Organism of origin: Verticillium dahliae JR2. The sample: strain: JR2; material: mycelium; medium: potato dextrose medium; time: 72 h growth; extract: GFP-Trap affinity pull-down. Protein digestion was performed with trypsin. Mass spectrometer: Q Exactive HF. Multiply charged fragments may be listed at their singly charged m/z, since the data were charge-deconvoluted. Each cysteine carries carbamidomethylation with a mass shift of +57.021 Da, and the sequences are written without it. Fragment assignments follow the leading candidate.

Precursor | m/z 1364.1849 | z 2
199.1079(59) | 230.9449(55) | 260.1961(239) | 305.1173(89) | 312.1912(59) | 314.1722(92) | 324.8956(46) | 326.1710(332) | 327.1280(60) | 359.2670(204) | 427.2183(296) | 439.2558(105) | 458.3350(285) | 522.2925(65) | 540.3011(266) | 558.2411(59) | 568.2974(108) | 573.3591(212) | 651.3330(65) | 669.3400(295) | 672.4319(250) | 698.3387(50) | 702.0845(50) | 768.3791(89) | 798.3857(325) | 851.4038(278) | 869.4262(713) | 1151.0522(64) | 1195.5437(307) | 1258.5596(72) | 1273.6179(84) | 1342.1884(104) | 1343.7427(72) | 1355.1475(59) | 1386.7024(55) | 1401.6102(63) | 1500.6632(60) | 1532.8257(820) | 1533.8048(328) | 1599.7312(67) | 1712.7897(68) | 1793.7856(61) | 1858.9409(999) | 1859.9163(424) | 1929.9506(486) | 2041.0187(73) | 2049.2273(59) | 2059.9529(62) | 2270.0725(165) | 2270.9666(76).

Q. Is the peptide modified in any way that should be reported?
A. None.

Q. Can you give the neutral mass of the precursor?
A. First m/z − 1.00728, then × 2: 2726.355 Da.

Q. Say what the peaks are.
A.
260.1961: y2
359.2670: y3
458.3350: y4
573.3591: y5
672.4319: y6
1532.8257: y13
1858.9409: y16
1929.9506: y17
199.1079: b2
312.1912: b3
427.2183: b4
540.3011: b5
669.3400: b6
798.3857: b7
869.4262: b8
1195.5437: b11
1793.7856: b16
2041.0187: y18-H2O
522.2925: b5-H2O
651.3330: b6-H2O
851.4038: b8-H2O
314.1722: int(VVD)
326.1710: int(PID)
327.1280: int(PND)
439.2558: int(PIDL)
568.2974: int(PIDLE)

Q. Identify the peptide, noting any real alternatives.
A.
1. TPIDLEEAPNDPEKEDYVVDVVLK	very high, 99%

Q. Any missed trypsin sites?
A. 1 altogether: after K14.

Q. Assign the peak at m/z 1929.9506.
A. The peak at m/z 1929.9506 belongs to y17, i.e. the last 17 residues (APNDPEKEDYVVDVVLK), charge 1+.